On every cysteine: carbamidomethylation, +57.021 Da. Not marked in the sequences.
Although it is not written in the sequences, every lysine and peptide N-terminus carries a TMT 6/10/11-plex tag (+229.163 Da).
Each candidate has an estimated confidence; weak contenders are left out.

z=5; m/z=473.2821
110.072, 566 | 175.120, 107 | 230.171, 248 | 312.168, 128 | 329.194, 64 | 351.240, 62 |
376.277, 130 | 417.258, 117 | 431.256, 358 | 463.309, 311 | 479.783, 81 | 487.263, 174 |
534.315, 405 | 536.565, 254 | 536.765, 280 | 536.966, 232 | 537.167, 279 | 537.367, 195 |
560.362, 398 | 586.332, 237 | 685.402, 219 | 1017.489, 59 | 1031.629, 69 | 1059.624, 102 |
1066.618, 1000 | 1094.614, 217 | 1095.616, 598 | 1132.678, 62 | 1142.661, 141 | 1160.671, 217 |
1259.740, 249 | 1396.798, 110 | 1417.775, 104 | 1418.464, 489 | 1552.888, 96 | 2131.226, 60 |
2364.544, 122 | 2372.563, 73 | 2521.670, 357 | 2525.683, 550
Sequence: EKANGTTVHVGIHPSK
Probability: 0.99
Other candidates: none found
PTMs: only the fixed ones | Molecular formula: C96[13C]12H179N26[15N]3O29 | Error: +0.2 ppm | Explained intensity: 28% | Precursor neutral mass: 2361.374 Da
Fragment assignments:
376.28  y1
463.31  y2
560.36  y3
1059.62  b6
1160.67  b7
1259.74  b8
1396.80  b9
1552.89  b11
1142.66  b7-H2O
1031.63  a6
1132.68  a7
110.07  imm(H)
230.17  intact tag

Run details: The biological material was derived from Homo sapiens. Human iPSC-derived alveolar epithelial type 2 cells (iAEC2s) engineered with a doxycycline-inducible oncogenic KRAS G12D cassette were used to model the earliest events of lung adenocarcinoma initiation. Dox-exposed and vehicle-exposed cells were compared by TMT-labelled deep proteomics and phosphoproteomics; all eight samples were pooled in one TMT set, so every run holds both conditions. Experimental condition: strain: iPSC line with NKX2-1 GFP and SFTPC tdTomato reporters; material: iPSC-derived alveolar epithelial type 2 cells; genotype: doxycycline-inducible KRAS G12D in AAVS1; extract: whole proteome; tmt mix: doxycycline vs vehicle. Enzymatic digestion was performed using trypsin. The experiment used Q Exactive HF-X as its mass spectrometer. Charge deconvolution was applied to those fragments whose charge was readable.